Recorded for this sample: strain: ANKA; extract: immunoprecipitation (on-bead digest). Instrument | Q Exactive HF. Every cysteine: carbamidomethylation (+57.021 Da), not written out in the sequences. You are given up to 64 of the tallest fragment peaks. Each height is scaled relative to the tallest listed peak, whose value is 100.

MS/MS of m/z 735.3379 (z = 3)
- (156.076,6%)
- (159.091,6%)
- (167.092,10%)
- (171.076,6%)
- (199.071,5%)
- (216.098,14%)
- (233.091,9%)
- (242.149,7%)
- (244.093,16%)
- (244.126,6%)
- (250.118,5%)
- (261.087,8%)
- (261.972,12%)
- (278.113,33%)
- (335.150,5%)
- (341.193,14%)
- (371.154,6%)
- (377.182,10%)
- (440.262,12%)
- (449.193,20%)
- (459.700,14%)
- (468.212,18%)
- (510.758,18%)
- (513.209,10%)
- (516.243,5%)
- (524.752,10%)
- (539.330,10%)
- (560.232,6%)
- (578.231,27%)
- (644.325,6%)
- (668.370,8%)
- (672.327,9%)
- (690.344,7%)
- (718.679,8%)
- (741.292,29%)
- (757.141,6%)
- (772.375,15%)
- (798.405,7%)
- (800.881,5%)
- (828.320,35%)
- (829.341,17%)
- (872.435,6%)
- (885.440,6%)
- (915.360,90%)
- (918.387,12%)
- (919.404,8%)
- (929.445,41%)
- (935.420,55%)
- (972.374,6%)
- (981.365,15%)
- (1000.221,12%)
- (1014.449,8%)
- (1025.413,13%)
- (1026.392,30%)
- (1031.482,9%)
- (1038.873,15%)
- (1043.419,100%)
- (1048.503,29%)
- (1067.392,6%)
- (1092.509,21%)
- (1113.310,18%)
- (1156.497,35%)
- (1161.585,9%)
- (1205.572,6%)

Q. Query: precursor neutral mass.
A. Evaluating 3 × (m/z − 1.00728) gives 2202.992 Da.

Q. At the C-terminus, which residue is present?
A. Arginine, i.e. R.

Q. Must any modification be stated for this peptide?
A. Nope.

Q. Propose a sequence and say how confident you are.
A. YNVDKSNNIIQSSYENCR, probability 99%

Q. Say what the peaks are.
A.
int. QS	216.098
int. IQ	242.149
int. EN	244.093
int. DK	244.126
a2	250.118
b2-NH3	261.087
b2	278.113
y2	335.150
y5^2+	371.154
b3	377.182
y3	449.193
b8-NH3^2+	459.700
b8^2+	468.212
y8-H2O^2+	513.209
b9-NH3^2+	516.243
b9^2+	524.752
y4-H2O	560.232
y4	578.231
y5	741.292
y6	828.320
y7	915.360
b8-NH3	918.387
b8-NH3 iso1	919.404
b8	935.420
y8-H2O	1025.413
y8-NH3	1026.392
b9-NH3	1031.482
y8	1043.419
b9	1048.503
y9	1156.497
b10	1161.585

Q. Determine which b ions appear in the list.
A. b2, b3, b8, b9 and b10.

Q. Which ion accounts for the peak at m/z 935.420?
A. The peak at m/z 935.420 comes from b8, that is, the first 8 residues (YNVDKSNN), charge 1+.

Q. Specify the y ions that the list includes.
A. y2, y3, y4, y5, y6, y7, y8 and y9.

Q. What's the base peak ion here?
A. The peak at m/z 1043.419 is assigned to y8, which represents the last 8 residues (QSSYENCR), charge 1+.